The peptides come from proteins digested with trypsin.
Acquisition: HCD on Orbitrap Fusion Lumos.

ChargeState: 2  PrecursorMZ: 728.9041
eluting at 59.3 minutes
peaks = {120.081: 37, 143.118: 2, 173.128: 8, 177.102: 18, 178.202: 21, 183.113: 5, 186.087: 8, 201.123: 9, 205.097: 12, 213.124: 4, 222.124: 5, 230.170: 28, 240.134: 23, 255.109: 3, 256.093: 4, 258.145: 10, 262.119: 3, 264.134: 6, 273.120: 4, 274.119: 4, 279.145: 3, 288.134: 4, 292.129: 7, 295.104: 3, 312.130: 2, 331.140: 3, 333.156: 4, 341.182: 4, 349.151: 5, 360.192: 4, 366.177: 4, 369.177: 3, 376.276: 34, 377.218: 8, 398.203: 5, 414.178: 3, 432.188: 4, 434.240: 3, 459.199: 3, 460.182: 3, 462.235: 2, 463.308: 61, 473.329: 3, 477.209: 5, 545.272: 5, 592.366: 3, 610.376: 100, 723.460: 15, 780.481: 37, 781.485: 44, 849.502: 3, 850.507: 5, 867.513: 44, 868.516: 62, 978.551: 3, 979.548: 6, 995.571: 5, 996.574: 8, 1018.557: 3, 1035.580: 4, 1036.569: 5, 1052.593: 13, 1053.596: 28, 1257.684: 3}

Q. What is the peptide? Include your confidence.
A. {"LSGFGQSGIFSK(tmt)": 0.99}

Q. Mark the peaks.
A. 376.28 y1, 463.31 y2, 610.38 y3, 723.46 y4, 780.48 y5, 867.51 y6, 995.57 y7, 1052.59 y8, 201.12 b2, 258.15 b3, 462.24 b5, 592.37 y3-H2O, 849.50 y6-H2O, 978.55 y7-NH3, 183.11 b2-H2O, 240.13 b3-H2O, 173.13 a2, 434.24 a5, 177.10 internal-GF-CO, 186.09 internal-GQ, 205.10 internal-GF, 255.11 internal-GQS-H2O, 262.12 internal-GFG, 273.12 internal-GQS, 274.12 internal-SGF-H2O, 292.13 internal-SGF, 333.16 internal-FGQ, 349.15 internal-SGFG, 120.08 immonium F, 230.17 cleaved tag

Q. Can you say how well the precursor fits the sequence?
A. Theoretical m/z = 728.9035, thus error = +0.8 ppm.